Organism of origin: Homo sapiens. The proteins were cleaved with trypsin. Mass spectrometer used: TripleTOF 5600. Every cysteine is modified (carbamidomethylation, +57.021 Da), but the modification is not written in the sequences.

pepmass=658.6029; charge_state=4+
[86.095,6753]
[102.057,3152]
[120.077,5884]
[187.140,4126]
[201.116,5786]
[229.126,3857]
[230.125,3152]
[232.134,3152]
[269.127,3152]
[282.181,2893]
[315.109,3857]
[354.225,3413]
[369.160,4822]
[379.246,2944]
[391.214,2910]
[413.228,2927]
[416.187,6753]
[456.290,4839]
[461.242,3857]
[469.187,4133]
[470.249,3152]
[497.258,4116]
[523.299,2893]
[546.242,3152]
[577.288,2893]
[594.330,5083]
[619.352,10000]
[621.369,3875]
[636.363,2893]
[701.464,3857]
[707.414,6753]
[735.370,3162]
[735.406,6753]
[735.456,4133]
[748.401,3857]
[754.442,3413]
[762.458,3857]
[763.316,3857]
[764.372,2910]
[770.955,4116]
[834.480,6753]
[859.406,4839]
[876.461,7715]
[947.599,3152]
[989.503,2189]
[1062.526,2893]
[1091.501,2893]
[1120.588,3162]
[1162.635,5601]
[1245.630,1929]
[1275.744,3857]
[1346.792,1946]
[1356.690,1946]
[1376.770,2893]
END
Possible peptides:
#1 FFGPNAEISQPPALSQLVNLYLGR	90%
Mods: none | Elemental formula: C122H187N31O34 | Intensity explained: 24% | Backbone bonds with an ion: 7 of 23 | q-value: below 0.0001 | Protein: Ribosome quality control complex subunit TCF25 (TCF25, Q9BQ70) | Protein positions: 482-505 | Organism: Homo sapiens | Precursor neutral mass: 2630.382 Da
Peak identities: 86.095 (immonium L/I) | 282.181 (int PAL) | 546.242 (b5-17) | 621.369 (y5) | 735.406 (y6) | 770.955 (y14^2) | 834.480 (y7) | 859.406 (b8-17) | 1091.501 (b10) | 1162.635 (y10) | 1275.744 (y11) | 1346.792 (y12)